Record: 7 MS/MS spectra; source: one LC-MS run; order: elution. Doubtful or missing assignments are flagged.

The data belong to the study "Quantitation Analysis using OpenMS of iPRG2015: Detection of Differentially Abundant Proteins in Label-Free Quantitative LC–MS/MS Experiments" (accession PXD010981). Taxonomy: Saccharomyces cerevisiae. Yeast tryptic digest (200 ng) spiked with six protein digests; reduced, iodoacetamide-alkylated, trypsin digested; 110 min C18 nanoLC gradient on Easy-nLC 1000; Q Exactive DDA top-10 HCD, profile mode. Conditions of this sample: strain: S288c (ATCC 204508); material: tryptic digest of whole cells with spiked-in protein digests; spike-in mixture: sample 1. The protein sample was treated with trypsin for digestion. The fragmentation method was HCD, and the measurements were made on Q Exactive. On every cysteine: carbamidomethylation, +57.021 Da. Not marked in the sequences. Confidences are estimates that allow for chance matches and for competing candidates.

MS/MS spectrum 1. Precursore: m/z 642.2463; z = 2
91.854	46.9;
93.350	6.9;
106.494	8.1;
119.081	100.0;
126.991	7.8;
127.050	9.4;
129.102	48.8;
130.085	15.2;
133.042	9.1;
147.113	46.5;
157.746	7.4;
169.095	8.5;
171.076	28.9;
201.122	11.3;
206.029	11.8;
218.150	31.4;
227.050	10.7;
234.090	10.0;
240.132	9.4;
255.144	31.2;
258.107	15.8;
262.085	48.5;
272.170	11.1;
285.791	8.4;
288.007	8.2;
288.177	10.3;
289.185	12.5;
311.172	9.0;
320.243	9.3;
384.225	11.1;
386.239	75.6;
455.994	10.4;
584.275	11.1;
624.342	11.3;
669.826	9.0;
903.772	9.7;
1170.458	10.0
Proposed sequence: no confident match

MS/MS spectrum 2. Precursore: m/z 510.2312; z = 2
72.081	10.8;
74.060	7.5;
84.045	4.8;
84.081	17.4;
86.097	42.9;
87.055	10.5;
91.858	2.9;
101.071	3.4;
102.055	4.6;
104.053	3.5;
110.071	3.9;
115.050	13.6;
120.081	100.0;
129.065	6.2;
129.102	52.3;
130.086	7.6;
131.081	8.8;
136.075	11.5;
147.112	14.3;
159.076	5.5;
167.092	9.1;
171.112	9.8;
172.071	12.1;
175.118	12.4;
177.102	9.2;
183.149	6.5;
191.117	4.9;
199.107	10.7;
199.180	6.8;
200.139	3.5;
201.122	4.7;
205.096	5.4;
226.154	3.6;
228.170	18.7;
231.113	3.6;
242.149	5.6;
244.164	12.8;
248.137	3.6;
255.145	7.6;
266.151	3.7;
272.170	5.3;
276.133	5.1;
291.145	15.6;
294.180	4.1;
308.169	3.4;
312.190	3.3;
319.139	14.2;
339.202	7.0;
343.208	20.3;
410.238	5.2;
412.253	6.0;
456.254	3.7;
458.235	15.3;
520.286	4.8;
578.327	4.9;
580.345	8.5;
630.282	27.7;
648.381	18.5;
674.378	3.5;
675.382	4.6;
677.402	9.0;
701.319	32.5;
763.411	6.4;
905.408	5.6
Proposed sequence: not identified

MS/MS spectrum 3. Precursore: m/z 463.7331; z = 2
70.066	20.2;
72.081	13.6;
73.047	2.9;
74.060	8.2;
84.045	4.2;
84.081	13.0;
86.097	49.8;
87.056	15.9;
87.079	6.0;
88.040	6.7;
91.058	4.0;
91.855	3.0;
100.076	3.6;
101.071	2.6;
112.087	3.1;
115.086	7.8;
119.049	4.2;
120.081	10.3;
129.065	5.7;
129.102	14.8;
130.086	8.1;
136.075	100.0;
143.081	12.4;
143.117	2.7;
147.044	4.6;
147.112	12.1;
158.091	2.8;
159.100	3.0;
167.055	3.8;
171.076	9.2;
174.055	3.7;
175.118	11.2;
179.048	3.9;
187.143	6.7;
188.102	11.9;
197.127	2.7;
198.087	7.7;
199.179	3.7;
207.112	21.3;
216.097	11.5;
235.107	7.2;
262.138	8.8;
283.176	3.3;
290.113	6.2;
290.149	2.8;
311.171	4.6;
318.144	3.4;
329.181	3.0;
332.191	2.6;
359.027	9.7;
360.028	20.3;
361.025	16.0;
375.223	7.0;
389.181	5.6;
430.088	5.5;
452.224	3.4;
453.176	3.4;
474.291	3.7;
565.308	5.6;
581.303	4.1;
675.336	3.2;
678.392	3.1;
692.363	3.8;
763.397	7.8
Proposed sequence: no reliable match

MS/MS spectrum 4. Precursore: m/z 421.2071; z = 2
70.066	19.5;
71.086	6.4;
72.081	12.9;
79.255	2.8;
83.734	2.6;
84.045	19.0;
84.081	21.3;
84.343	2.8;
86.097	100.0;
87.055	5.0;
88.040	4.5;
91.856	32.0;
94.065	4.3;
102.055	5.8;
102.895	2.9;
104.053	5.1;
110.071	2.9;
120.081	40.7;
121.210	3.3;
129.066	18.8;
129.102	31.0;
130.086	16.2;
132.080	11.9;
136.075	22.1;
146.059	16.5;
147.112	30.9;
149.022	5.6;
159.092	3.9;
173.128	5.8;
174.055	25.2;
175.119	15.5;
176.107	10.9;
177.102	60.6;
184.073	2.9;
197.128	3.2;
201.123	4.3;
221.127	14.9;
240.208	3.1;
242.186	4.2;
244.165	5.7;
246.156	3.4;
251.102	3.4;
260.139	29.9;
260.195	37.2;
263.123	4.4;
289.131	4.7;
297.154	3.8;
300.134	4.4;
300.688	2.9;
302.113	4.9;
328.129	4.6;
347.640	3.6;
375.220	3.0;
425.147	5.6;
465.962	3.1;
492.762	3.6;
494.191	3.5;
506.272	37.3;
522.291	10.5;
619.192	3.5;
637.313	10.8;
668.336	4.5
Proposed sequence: not identified

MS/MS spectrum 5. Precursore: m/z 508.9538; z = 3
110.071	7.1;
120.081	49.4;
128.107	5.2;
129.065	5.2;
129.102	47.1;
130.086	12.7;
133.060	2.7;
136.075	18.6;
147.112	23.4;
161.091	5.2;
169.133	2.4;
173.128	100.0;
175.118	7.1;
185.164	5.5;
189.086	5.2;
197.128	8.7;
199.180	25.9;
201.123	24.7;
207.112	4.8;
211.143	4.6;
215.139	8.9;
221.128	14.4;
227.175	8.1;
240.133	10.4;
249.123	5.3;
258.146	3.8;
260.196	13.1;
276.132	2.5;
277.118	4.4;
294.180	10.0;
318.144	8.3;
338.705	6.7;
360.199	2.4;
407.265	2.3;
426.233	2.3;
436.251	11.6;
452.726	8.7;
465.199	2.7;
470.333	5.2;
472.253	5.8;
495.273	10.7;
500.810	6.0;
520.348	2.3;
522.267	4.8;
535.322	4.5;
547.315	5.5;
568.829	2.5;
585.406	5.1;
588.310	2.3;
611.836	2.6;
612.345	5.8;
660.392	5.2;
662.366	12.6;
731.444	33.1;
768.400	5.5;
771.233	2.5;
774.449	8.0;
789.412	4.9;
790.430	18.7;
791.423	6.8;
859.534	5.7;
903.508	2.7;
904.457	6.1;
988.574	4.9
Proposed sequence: unknown

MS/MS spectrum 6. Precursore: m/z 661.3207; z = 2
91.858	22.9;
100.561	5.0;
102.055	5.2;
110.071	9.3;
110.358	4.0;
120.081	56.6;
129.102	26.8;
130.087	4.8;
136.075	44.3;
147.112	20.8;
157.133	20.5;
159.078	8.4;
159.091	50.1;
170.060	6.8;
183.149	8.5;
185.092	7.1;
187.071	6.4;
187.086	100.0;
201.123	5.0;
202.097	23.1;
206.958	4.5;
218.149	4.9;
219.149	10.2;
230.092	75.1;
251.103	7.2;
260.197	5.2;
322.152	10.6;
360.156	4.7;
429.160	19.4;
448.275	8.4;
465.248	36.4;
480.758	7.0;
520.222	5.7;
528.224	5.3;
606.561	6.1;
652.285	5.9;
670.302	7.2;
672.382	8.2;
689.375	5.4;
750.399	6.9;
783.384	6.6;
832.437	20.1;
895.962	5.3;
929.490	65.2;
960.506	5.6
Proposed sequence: no confident match

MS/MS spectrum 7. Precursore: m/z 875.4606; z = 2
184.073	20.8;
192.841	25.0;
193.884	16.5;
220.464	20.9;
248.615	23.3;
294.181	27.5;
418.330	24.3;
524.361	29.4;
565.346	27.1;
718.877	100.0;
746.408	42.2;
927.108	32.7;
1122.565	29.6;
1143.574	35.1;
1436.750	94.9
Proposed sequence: [+42.0106]-SALPPVYSFPPLYTR
Match confidence: weak, 60%
Other candidates: something else [weak, 40%]
Fragment assignments: int. PPV 294.181, y12 2+ 718.877, y6 746.408, y9 1143.574, y12 1436.750